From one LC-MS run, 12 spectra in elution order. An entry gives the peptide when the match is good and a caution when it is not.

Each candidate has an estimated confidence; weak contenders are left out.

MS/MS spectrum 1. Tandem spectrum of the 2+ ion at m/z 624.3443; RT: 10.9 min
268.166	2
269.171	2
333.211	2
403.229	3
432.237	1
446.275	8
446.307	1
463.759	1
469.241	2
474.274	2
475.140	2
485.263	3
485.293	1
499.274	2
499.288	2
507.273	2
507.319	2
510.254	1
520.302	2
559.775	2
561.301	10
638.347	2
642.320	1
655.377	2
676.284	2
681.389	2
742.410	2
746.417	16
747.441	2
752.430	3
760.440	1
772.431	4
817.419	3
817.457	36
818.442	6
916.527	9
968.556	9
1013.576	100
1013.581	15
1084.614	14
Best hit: YAPVAK(+57.02)DLASR 0.75
Explained peaks: 268.166 int(APV); 446.275 y_4; 561.301 y_5; 746.417 y_6; 817.457 y_7; 916.527 y_8; 1013.576 y_9; 1084.614 y_10

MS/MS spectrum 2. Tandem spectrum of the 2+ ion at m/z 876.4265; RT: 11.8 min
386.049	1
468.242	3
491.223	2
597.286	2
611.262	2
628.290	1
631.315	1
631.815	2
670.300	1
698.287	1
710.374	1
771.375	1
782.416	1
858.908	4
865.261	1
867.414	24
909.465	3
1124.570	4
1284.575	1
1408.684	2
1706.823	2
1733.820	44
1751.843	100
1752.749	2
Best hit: (+57.02)-QGTFHSQQAIEYGTK 0.55 / (+57.02)-QGTFHSQQALEYGTK 0.15
Explained peaks (first sequence): 468.242 y_4; 491.223 b_4; 597.286 y_5; 611.262 b_5-NH3; 628.290 b_5; 631.315 y_11^2; 698.287 b_6-NH3; 710.374 y_6; 867.414 p-H2O^2; 909.465 y_8; 1124.570 y_10; 1284.575 b_11; 1408.684 y_12

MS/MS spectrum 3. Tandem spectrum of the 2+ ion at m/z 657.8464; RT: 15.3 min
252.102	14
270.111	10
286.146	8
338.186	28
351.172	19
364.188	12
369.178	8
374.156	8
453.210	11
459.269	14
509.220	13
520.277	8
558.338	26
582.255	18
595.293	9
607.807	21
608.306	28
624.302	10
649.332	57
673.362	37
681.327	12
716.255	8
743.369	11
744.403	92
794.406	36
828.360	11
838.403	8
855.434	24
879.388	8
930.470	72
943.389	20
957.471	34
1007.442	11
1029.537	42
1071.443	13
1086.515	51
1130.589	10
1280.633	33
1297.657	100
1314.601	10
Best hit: VKEYGLNFSEK selected as M+1 0.99
Mods: none; Monoisotopic mass: 1312.6663 Da; Bond coverage: 5 of 10
Explained peaks: 520.277 b_4; 607.807 y_10^2; 608.306 y_10^2+i; 624.302 y_5; 673.362 b_6-NH3; 794.406 y_7; 957.471 y_8; 1086.515 y_9

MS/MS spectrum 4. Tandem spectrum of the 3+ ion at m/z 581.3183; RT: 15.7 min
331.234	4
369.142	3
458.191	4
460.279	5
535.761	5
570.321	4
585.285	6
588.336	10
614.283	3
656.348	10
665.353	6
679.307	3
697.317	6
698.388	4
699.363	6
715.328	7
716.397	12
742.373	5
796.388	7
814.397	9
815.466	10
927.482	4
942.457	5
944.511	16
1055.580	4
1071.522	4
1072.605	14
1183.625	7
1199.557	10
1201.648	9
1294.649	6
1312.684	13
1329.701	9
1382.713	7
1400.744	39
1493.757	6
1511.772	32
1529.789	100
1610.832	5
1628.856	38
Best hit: none found

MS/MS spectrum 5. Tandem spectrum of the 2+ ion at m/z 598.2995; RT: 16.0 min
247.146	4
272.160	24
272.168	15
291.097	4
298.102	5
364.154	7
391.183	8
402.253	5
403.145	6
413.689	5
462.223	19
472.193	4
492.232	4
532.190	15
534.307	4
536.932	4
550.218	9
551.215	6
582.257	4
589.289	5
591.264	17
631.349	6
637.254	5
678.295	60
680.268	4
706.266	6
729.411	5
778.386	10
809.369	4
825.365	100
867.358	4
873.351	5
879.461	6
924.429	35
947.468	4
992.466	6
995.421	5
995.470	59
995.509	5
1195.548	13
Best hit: no confident match

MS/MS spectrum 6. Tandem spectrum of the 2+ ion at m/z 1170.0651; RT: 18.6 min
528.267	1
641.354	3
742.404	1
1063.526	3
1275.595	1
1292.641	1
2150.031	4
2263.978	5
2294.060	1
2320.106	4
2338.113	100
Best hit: TSPELLTC(+57.02)GSTQPNSNQYNVK selected as M+1 0.90
Mods: carbamidomethylation on C8; Monoisotopic mass: 2337.0907 Da; Bond coverage: 6 of 20; Organism: Plasmodium berghei
Explained peaks: 528.267 b_5; 641.354 b_6; 742.404 b_7; 1063.526 y_9; 1275.595 b_12; 1292.641 y_11; 2150.031 y_19; 2338.113 p

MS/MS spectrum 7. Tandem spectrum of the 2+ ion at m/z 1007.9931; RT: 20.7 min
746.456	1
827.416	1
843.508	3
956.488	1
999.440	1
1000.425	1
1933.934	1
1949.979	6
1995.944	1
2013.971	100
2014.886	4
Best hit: ANIGDC(+57.02)HAM(+15.99)GQPPITFIR selected as M+1 0.60
Explained peaks: 746.456 y_6; 843.508 y_7; 2013.971 p

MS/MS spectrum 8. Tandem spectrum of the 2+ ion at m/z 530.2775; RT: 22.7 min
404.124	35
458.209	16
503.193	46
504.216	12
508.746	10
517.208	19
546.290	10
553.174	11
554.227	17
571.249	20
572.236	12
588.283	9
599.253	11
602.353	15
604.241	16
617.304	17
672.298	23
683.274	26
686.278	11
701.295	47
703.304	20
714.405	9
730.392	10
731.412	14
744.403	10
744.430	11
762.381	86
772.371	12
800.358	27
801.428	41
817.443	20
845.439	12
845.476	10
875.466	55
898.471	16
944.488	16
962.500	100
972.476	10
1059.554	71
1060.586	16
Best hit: PSIC(+57.02)NEVLK 0.99
Mods: carbamidomethylation on C4; Monoisotopic mass: 1058.5430 Da; Bond coverage: 6 of 8
Explained peaks: 404.124 int(C(+57.02)NE); 458.209 b_4; 503.193 int(C(+57.02)NEV); 517.208 int(IC(+57.02)NE); 602.353 y_5; 683.274 b_6-H2O; 701.295 b_6; 762.381 y_6; 772.371 a_7; 800.358 b_7; 875.466 y_7; 944.488 y_8-H2O; 962.500 y_8; 1059.554 p

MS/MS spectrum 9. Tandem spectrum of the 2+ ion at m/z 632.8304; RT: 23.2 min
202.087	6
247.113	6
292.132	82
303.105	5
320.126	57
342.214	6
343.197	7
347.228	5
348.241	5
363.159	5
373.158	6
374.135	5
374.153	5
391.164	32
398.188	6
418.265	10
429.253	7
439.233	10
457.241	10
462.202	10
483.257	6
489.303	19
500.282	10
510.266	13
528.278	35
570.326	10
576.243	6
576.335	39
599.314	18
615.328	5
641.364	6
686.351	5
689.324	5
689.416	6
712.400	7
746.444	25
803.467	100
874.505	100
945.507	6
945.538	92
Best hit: (+57.02)-DFAAGGISAAISK 0.50 / D(+57.02)FAAGGISAAISK 0.20
Explained peaks (first sequence): 292.132 a_2; 320.126 b_2; 343.197 int(ISAA); 347.228 y_3; 391.164 b_3; 418.265 y_4; 462.202 b_4; 489.303 y_5; 576.243 b_6; 576.335 y_6; 689.324 b_7; 689.416 y_7; 746.444 y_8; 803.467 y_9; 874.505 y_10; 945.538 y_11

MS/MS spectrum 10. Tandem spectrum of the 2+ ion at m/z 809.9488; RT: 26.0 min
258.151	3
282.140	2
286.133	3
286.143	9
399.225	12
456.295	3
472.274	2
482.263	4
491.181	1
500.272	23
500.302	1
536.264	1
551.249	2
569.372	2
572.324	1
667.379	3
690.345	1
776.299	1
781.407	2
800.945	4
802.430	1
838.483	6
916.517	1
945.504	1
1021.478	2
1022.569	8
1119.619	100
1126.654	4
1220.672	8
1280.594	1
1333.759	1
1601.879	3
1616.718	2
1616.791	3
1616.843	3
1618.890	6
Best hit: (+57.02)-VELTPPSPGDIPAIR 0.45 / VE(+57.02)LTPPSPGDIPAIR 0.25
Explained peaks (first sequence): 286.143 b_2; 399.225 b_3; 456.295 y_4; 482.263 b_4-H2O; 500.272 b_4; 551.249 int(PPSPGD); 569.372 y_5; 667.379 y_13^2; 781.407 b_7; 800.945 p-H2O^2; 838.483 y_8; 1022.569 y_10; 1119.619 y_11; 1220.672 y_12; 1333.759 y_13; 1618.890 p

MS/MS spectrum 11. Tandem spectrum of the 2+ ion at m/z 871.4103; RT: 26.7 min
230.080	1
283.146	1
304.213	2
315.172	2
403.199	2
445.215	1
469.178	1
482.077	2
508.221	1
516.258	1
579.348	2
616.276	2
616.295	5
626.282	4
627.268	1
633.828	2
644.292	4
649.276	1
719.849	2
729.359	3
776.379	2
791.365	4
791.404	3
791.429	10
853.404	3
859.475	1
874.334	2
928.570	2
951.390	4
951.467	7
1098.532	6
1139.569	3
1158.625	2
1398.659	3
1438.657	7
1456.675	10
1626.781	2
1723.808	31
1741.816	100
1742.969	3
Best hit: DGLGN(+0.98)SVFC(+57.02)PDYLVGK 0.85
Mods: deamidation on N5 and carbamidomethylation on C9; Monoisotopic mass: 1740.8029 Da; Bond coverage: 6 of 15
Explained peaks: 579.348 y_5; 616.295 a_7; 626.282 b_7-H2O; 627.268 b_7-NH3; 644.292 b_7; 719.849 y_13-H2O^2; 776.379 y_14-H2O^2; 791.365 b_8; 791.429 y_7; 951.390 b_9; 951.467 y_8; 1098.532 y_9; 1438.657 y_13-H2O; 1456.675 y_13; 1626.781 y_15; 1741.816 p

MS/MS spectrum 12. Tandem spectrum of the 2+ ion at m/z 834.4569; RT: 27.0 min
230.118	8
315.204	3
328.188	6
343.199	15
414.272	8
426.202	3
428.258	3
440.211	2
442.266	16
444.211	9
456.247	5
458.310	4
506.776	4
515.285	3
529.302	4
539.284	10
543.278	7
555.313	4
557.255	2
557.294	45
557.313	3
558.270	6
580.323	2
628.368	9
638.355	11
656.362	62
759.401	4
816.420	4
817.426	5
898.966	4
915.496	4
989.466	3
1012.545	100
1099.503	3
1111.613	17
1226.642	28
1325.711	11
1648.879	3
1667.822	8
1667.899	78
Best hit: TGAIVDVPVGDE(+57.02)LLGR 0.30 / TGAIVDVPVGD(+57.02)ELLGR 0.20 / TGAIVDVPVGD(+57.02)EILGR 0.20
Explained peaks (first sequence): 230.118 b_3; 315.204 a_4; 328.188 int(IVD); 343.199 b_4; 414.272 a_5; 442.266 b_5; 458.310 y_4; 506.776 y_9^2; 529.302 a_6; 539.284 b_6-H2O; 557.294 b_6; 628.368 a_7; 638.355 b_7-H2O; 656.362 b_7; 759.401 y_6; 816.420 y_7; 915.496 y_8; 1012.545 y_9; 1111.613 y_10; 1226.642 y_11; 1325.711 y_12; 1667.899 p

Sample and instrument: Digestion enzyme: trypsin. The peptides were measured on timsTOF Pro.